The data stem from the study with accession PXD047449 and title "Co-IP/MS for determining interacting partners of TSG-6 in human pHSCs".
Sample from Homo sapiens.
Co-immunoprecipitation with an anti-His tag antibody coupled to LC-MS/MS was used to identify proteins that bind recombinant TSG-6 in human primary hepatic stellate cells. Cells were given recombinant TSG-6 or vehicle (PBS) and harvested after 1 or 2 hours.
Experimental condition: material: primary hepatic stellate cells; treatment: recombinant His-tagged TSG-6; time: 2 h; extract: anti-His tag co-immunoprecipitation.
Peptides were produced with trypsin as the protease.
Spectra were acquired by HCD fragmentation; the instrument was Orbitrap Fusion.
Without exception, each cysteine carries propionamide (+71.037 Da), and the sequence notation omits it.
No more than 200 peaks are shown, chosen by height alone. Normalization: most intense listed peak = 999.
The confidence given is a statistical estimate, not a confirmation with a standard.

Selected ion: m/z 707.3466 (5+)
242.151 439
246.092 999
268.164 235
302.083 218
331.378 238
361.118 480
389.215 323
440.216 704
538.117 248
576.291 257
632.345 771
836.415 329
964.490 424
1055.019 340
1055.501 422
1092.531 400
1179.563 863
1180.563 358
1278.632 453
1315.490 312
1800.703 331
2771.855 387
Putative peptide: NMDPLNDNIATLLHQSSDKFVSELW(diox)KDVDR (35%)
Neutral mass: 3531.697 Da
Assigned peaks: 246.092 b2, 361.118 b3, 389.215 y3, 440.216 DPLN internal, 1092.531 y8, 1179.563 y9, 1180.563 y9 iso1, 1278.632 y10